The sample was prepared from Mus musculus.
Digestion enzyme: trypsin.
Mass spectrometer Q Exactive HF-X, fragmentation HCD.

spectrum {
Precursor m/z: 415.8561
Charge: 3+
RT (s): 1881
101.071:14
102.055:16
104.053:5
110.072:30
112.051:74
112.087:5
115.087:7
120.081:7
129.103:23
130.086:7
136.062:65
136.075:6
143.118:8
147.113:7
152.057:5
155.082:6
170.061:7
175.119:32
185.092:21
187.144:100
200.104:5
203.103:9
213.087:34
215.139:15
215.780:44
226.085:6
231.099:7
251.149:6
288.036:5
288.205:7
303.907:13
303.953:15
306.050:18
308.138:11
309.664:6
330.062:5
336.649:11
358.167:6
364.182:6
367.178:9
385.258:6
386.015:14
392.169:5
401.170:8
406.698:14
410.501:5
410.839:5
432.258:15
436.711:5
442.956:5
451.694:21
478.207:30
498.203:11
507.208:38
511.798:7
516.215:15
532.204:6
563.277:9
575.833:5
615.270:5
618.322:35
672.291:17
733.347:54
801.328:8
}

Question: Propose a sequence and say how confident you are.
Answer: TLETEGHGMDR, very strong, 99%

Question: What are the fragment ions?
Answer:
| m/z | ion |
|---|---|
| 102.055 | imm. E |
| 104.053 | imm. M |
| 110.072 | imm. H |
| 112.087 | imm. R-NH3 |
| 175.119 | y1 |
| 187.144 | a2 |
| 215.139 | b2 |
| 308.138 | y5²⁺ |
| 336.649 | y6²⁺ |
| 392.169 | y7-H2O²⁺ |
| 401.170 | y7²⁺ |
| 451.694 | y8²⁺ |
| 478.207 | y4 |
| 507.208 | y9-H2O²⁺ |
| 516.215 | y9²⁺ |
| 615.270 | y5 |
| 672.291 | y6 |
| 801.328 | y7 |